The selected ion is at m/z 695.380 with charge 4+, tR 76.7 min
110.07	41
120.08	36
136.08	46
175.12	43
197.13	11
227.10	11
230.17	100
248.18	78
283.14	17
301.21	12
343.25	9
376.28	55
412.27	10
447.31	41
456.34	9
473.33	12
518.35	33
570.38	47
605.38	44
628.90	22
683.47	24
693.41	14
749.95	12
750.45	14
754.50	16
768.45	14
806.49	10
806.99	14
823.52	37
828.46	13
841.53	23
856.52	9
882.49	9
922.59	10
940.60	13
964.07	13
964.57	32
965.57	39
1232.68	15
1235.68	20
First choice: (+229.16)-IINIASVVGEM(+15.99)GNPGQANYSAAK(+229.16)
Conf.: 0.98
Mods: a TMT 6/10/11-plex tag on the N-terminus, oxidation on M11 and a TMT 6/10/11-plex tag on K23
Chemical formula: C115[13C]8H202N30[15N]2O38S
Calculated mass: 2777.4788 Da
Bond coverage: 13 of 22
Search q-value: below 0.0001
Organism: Synechococcus elongatus
Measured neutral mass: 2777.491 Da
Residues the ladder does not order: V8-A17
Fragment matches:
y1	376.28
y2	447.31
y3	518.35
y4	605.38
y5	768.45
y6	882.49
b1	343.25
b2	456.34
b3	570.38
b4	683.47
b5	754.50
b6	841.53
b7	940.60
b6-H2O	823.52
b7-H2O	922.59
internal-PGQ	283.14
immonium Y	136.08
intact tag	230.17

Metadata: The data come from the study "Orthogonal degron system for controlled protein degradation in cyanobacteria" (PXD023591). Sample origin: Synechococcus elongatus PCC 7942 = FACHB-805. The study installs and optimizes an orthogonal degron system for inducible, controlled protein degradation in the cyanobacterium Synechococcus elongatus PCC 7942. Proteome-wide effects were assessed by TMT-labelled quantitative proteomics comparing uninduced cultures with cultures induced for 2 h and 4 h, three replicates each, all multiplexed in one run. Conditions of this sample: strain: PCC 7942; method: TMT labelling, nanoLC-MS/MS Q Exactive HF-X, HCD DDA; mixed conditions: uninduced, 2 h induced, 4 h induced degron system (3 replicates each). The digesting enzyme was trypsin.